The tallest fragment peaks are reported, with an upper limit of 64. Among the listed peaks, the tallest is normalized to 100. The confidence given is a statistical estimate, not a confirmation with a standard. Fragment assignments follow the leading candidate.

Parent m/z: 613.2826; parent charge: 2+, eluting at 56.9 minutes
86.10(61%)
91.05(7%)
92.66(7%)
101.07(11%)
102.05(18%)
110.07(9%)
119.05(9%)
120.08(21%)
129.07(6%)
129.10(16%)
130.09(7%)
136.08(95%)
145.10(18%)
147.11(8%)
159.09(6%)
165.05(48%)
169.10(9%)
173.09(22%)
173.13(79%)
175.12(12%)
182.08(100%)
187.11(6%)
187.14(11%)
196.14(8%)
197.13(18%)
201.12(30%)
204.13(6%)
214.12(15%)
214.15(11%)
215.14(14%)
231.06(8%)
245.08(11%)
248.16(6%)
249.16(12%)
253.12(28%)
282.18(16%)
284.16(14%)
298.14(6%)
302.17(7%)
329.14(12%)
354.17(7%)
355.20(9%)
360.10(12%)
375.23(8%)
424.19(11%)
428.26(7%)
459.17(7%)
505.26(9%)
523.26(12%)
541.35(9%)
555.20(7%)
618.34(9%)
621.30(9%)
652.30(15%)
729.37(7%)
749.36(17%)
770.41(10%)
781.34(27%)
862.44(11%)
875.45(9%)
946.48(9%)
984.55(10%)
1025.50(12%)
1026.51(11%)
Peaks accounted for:
182.08 → y1 +Y
253.12 → y2 +A
354.17 → y3 +T
214.12 → b3 +GGV
329.14 → b4 +D
555.20 → b6-H2O
284.16 → int. SLT-H2O
302.17 → int. SLT
360.10 → int. DDE
459.17 → int. VDDE
86.10 → L/I immonium
102.05 → E immonium
136.08 → Y immonium
Candidate peptides:
  GGVDDEVSLTAY 80%
  another sequence or form 20%

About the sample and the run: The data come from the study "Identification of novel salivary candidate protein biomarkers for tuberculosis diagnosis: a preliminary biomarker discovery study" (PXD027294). Source organism: Homo sapiens. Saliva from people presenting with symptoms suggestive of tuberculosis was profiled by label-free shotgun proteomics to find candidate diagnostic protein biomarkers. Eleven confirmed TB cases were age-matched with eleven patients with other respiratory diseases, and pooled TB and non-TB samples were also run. Salivary proteins methanol/chloroform precipitated, FASP trypsin digestion, C18 desalting; nanoLC C18 (60 min 6-40% acetonitrile gradient) on Q Exactive Orbitrap, top-10 data-dependent acquisition, positive mode. Sample details: material: saliva. Digest: trypsin. Recorded with HCD fragmentation (instrument: Q Exactive).